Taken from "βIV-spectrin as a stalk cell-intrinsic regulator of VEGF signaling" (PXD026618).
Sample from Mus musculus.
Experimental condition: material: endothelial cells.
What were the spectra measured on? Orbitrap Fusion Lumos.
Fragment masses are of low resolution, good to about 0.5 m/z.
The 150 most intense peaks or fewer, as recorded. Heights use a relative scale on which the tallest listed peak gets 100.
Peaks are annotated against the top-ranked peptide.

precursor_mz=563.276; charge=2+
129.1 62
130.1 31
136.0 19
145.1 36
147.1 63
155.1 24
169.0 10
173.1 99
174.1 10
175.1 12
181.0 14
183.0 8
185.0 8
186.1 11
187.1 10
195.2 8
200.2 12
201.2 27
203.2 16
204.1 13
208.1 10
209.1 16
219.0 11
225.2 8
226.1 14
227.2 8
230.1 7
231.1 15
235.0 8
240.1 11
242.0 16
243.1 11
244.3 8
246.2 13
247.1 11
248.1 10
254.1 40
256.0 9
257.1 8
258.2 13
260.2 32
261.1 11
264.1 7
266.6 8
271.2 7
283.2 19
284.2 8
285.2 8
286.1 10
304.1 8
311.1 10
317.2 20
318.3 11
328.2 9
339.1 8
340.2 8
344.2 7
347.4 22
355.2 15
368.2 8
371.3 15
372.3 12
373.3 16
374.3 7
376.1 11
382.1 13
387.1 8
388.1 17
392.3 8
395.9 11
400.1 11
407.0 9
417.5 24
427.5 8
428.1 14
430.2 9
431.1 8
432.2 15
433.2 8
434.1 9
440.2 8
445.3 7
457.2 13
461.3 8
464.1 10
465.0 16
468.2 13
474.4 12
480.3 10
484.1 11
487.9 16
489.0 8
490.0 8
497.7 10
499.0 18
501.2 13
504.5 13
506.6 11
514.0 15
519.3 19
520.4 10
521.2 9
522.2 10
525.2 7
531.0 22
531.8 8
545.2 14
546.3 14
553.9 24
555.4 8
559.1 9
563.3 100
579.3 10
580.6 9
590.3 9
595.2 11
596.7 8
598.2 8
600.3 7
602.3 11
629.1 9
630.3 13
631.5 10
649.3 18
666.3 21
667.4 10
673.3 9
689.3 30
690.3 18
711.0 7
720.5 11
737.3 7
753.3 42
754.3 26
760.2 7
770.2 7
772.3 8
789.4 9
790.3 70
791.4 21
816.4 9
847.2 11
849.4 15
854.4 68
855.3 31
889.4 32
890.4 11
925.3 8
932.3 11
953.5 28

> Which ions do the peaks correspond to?
173.1 b2; 854.4 y8; 147.1 y1; 129.1 y1-H2O; 753.3 y7; 254.1 b3-H2O; 145.1 a2; 260.2 y2; 855.3 y8 M+1; 953.5 y9; 754.3 y7 M+1; 155.1 b2-H2O; 666.3 y6; 519.3 y5; 355.2 b4-H2O; 432.2 y4; 667.4 y6 M+1

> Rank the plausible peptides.
ATVTSM(ox)SGDLK
ID confidence: secure

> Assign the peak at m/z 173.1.
Ion b2 is the peak at m/z 173.1: the first 2 residues (AT), charge 1+.

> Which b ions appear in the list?
b2.